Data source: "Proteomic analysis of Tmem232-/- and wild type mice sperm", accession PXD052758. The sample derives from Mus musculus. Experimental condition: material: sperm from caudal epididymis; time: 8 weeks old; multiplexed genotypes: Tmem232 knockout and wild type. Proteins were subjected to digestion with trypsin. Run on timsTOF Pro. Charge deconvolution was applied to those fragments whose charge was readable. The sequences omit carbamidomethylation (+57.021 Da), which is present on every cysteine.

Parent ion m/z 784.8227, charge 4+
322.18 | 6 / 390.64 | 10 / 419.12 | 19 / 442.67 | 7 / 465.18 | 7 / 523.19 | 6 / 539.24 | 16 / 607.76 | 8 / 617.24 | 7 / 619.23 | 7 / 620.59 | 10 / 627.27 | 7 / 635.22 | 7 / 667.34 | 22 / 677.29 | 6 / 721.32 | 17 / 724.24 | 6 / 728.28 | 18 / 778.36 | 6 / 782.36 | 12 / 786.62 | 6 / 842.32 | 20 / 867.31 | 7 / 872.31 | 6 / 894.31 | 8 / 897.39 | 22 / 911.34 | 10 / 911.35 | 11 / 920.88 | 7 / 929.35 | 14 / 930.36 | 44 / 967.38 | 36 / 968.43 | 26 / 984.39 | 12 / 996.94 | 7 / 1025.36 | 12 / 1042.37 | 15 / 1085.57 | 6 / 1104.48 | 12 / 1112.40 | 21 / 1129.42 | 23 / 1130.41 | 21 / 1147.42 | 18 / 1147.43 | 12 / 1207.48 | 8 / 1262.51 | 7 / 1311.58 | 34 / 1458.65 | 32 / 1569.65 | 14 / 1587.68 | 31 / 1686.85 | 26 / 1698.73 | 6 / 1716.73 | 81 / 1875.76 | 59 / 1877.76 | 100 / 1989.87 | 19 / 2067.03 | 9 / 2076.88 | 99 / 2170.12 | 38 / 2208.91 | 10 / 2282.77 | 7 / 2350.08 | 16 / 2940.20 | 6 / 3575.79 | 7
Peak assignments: 322.18 = y2 +FR | 539.24 = y4 +GC | 667.34 = y5 +K | 782.36 = y6 +D | 897.39 = y7 +D | 968.43 = y8 +A | 1311.58 = y11 +SQQ | 1458.65 = y12 +F | 1587.68 = y13 +E | 1716.73 = y14 +E | 1989.87 = y16 +IC | 2076.88 = y17 +S | 1104.48 = y18++ +M | 728.28 = b6 | 842.32 = b7 +N | 929.35 = b8 +S | 465.18 = b8++ | 1147.43 = b10 +MS | 721.32 = y12-NH3++ | 1698.73 = y14-H2O | 930.36 = y15-NH3++ | 911.34 = b8-H2O | 1129.42 = b10-H2O | 1130.41 = b10-NH3
Call: STCHNQNSMSICEEFSQQADDKGCFR 99%
Modifications: only the fixed ones; Molecular formula: C124H190N40O48S4; Calculated mass: 3135.2539 Da; Precursor mass error: +2.5 ppm; Bonds covered: 15 of 25; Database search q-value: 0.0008; Observed mass: 3135.262 Da